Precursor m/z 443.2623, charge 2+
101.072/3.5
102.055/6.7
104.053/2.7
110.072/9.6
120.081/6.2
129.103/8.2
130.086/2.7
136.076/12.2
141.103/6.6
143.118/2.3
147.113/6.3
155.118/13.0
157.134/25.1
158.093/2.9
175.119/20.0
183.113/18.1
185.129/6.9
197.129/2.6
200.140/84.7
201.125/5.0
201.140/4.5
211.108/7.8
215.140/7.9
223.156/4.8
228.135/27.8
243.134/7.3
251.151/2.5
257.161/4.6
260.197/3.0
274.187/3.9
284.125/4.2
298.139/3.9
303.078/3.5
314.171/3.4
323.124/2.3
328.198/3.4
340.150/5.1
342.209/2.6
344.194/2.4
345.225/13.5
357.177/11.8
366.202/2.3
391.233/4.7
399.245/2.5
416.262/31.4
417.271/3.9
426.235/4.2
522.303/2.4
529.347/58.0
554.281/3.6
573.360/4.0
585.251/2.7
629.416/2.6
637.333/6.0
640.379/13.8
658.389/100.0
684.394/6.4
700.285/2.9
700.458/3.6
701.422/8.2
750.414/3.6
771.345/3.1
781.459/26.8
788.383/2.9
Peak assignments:
* 102.055 = Imm-E
* 157.134 = int LA-CO
* 158.093 = y1-NH3+
* 175.119 = y1+
* 185.129 = int LA
* 200.140 = a2+
* 211.108 = b2-NH3+
* 215.140 = int LE-CO
* 228.135 = b2+
* 243.134 = int LE
* 257.161 = y2-NH3+
* 274.187 = y2+
* 314.171 = int ELA
* 328.198 = y3-NH3+
* 340.150 = b3-NH3+
* 345.225 = y3+
* 357.177 = b3+
* 416.262 = y4+
* 529.347 = y5+
* 640.379 = y6-H2O+
* 658.389 = y6+
First choice: NLELAAVR (99%)
Formula: C38H68N12O12
Precursor mass error: +2.3 ppm
Cleavages seen: 6 of 7
Taxon: Homo sapiens
Precursor neutral mass: 884.510 Da

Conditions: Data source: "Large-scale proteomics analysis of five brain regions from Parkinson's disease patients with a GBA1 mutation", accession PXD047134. Sample origin: Homo sapiens. Experimental condition: material: brain tissue; clinical group: idiopathic Parkinson's disease. Digested with trypsin. The measurements used Q Exactive HF as the mass spectrometer and HCD for fragmentation.